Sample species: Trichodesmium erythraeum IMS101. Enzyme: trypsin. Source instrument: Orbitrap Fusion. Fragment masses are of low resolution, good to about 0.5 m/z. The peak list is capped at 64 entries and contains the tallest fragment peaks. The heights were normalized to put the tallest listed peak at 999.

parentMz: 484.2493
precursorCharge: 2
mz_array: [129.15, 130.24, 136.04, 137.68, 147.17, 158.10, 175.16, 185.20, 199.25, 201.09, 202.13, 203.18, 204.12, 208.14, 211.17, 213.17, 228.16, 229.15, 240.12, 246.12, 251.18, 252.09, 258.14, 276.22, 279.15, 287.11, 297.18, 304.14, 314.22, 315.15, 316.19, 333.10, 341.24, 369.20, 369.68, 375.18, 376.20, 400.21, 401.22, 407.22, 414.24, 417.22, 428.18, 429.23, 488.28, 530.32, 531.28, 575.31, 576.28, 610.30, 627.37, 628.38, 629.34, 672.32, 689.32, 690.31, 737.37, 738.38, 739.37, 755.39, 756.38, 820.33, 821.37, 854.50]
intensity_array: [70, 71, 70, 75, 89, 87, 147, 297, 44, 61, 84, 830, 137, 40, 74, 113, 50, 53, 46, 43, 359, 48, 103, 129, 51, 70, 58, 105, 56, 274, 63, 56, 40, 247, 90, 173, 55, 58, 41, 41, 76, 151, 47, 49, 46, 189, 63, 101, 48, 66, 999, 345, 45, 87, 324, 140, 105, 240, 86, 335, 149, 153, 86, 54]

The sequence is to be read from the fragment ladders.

Neutral precursor mass: 966.484 Da, from m/z 484.2493 at charge 2+.

Reading the y ions from the C-terminus, with water plus a proton (19.018) as the start:
y1 147.17: +128.15 = K/Q
y2 276.22: +129.05 = E
y3 375.18: +98.96 = V
y4 488.28: +113.10 = L/I
y5 575.31: +87.03 = S
y6 689.32: +114.01 = N
y7 820.33: +131.01 = M
Between the last y ion and the whole peptide (MH+): 147.16 = F

b ladder from the N-terminus, baseline proton = 1.007:
b2 279.15: +278.14 = a gap (could be D + Y, or F + M, or M + M(+15.99), in either order)
b? 821.37: +542.22 = a stretch of undetermined residues
(MH+ - H2O) less the final b ion: 128.11 = K/Q

The peptide matched here is FMNSLVEK; its mass is calculated as 966.484 Da. These steps cannot tell L from I or K from Q.

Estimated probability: 99%
Interpreted peaks:
y1-18: 129.15
y1: 147.17
a2: 251.18
y2-18: 258.14
y2: 276.22
b2: 279.15
y3: 375.18
y4: 488.28
y5: 575.31
y6-17: 672.32
y6: 689.32
y6 iso1: 690.31
y7: 820.33
b7: 821.37